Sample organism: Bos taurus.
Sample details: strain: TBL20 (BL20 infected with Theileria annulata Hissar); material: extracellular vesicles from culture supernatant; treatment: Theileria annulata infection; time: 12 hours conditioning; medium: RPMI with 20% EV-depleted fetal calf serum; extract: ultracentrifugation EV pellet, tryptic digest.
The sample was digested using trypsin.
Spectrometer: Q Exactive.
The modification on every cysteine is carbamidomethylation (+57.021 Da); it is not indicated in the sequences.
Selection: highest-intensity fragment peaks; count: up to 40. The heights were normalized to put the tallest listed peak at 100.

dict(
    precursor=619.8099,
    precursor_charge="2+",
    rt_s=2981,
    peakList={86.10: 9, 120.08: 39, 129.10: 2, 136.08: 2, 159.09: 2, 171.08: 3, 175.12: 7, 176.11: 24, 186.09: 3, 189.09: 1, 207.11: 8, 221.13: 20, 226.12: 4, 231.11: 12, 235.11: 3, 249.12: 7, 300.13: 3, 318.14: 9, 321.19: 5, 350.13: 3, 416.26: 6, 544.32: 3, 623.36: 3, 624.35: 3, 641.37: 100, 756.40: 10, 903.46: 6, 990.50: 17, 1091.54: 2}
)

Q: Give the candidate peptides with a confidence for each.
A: FTSFDPQGALR
ID confidence: firm, 99%

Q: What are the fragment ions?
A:
86.10: immonium L/I
120.08: immonium F
171.08: int. TS-H2O
175.12: y1
189.09: int. TS
207.11: int. SF-CO
221.13: a2
226.12: int. PQ
231.11: b2-H2O
235.11: int. SF
249.12: b2
318.14: b3-H2O
321.19: y6²⁺
350.13: int. SFD
416.26: y4
544.32: y5
624.35: y6-NH3
641.37: y6
756.40: y7
903.46: y8
990.50: y9
1091.54: y10

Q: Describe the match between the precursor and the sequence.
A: theoretical_mz=619.8118; error=-3.1 ppm.